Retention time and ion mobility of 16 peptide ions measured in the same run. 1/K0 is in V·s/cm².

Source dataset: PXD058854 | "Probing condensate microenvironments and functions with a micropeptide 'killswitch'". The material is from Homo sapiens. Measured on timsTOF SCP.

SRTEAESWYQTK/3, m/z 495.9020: 19.0 min, 1/K0 0.776
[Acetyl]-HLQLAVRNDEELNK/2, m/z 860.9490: 31.5 min, 1/K0 1.139
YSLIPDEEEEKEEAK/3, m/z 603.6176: 27.9 min, 1/K0 0.856
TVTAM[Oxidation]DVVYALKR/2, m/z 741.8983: 36.0 min, 1/K0 1.078
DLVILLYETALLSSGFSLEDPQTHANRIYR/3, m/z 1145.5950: 63.6 min, 1/K0 1.211
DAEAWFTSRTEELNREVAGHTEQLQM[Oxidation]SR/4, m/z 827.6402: 42.6 min, 1/K0 0.980
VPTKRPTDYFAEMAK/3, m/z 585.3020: 30.5 min, 1/K0 0.858
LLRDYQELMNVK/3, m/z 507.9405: 35.6 min, 1/K0 0.791
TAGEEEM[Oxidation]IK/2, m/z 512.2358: 12.1 min, 1/K0 0.820
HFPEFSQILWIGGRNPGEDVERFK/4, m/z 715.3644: 48.9 min, 1/K0 0.959
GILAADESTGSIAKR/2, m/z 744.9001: 24.0 min, 1/K0 1.071
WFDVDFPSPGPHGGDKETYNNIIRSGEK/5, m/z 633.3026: 41.4 min, 1/K0 0.894
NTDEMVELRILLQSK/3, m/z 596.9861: 47.1 min, 1/K0 0.899
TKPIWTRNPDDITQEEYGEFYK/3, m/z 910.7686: 37.3 min, 1/K0 1.012
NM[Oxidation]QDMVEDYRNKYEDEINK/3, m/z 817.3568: 36.8 min, 1/K0 0.973
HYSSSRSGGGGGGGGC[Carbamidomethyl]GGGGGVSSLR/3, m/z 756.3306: 16.7 min, 1/K0 0.895